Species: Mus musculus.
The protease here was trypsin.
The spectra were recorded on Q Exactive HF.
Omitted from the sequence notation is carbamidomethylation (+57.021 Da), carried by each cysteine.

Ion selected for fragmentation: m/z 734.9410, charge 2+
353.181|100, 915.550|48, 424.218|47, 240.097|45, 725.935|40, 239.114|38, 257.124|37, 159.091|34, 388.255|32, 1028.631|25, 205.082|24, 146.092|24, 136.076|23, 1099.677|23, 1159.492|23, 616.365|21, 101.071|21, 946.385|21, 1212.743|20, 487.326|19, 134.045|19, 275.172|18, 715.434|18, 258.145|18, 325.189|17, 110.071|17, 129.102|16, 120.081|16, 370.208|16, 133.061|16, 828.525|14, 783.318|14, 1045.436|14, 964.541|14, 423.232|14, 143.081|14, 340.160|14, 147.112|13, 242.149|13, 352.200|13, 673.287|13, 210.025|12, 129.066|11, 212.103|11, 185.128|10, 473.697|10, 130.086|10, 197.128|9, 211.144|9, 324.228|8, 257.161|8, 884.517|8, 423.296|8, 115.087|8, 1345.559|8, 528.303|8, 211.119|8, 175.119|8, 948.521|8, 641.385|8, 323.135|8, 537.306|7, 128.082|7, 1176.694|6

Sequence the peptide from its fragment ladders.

Precursor m/z = 734.9410, charge = 2+, neutral mass = 1467.867 Da.

y series from the C-terminal end, starting value H2O + H+ (19.018):
y1 147.112: +128.094 = K
y2 275.172: +128.060 = Q
y3 388.255: +113.083 = L/I
y4 487.326: +99.071 = V
y5 616.365: +129.039 = E
y6 715.434: +99.069 = V
y7 828.525: +113.091 = L/I
y8 915.550: +87.025 = S
y9 1028.631: +113.081 = L/I
y10 1099.677: +71.046 = A
y11 1212.743: +113.066 = L/I
Remaining mass between the last y ion and MH+: 256.13 = possibly Q + Q

Reading the b ions from the N-terminus, with a proton (1.007) as the start:
b2 257.124: +256.117 = possibly Q + Q
b3 370.208: +113.084 = L/I

Result: [gap 256.117]LALSLVEVLQK, incomplete where a mass is shown. L = Leu or Ile.

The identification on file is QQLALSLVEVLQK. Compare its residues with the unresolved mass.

The gap of 256.117 is QQ, calculated 256.117.
The whole peptide comes to 1467.866 Da, against 1467.867 measured.

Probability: 0.99
Peaks accounted for:
| m/z | ion |
|---|---|
| 101.071 | a1 |
| 129.102 | y1-H2O |
| 130.086 | y1-NH3 |
| 147.112 | y1 |
| 185.128 | int. LA |
| 239.114 | b2-H2O |
| 240.097 | b2-NH3 |
| 242.149 | int. QL |
| 257.124 | b2 |
| 257.161 | y2-H2O |
| 258.145 | y2-NH3 |
| 275.172 | y2 |
| 352.200 | b3-H2O |
| 353.181 | b3-NH3 |
| 370.208 | b3 |
| 388.255 | y3 |
| 423.232 | b4-H2O |
| 424.218 | b4-NH3 |
| 487.326 | y4 |
| 537.306 | b5-NH3 |
| 616.365 | y5 |
| 715.434 | y6 |
| 725.935 | prec-H2O²⁺ |
| 828.525 | y7 |
| 915.550 | y8 |
| 964.541 | b9-H2O |
| 1028.631 | y9 |
| 1099.677 | y10 |
| 1176.694 | b11-H2O |
| 1212.743 | y11 |